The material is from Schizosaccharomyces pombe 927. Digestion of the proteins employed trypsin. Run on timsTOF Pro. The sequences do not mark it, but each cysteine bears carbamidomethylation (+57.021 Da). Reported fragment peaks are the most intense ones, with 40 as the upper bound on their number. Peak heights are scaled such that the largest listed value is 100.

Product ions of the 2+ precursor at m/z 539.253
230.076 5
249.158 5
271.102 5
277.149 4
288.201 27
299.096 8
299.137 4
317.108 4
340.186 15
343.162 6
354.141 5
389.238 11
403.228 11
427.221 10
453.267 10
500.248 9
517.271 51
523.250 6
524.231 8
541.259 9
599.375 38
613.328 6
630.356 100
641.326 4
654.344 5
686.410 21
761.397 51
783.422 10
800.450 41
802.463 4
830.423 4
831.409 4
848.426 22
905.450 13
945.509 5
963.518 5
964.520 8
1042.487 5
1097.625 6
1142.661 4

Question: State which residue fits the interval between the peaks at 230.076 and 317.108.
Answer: The observed gap, 87.032, agrees with the residue mass of serine (S), 87.032.

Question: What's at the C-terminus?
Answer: The residue is arginine (R).

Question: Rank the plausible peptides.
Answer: DGGSMLNDLR
Chance of being right: 99%

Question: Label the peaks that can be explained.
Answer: b(3) at 230.076 | y(2) at 288.201 | b(4)-18 at 299.096 | b(4) at 317.108 | int. LND at 343.162 | y(3) at 403.228 | y(4)-17 at 500.248 | y(4) at 517.271 | y(5)-17 at 613.328 | y(5) at 630.356 | y(6) at 761.397 | y(7)-18 at 830.423 | y(7) at 848.426 | y(8) at 905.450
Probable second peptide in the scan: LYNSPIEIK (2+, m/z 538.80): y(3) at 389.238 | y(5) at 599.375 | y(6) at 686.410 | y(7) at 800.450 | y(8) at 963.518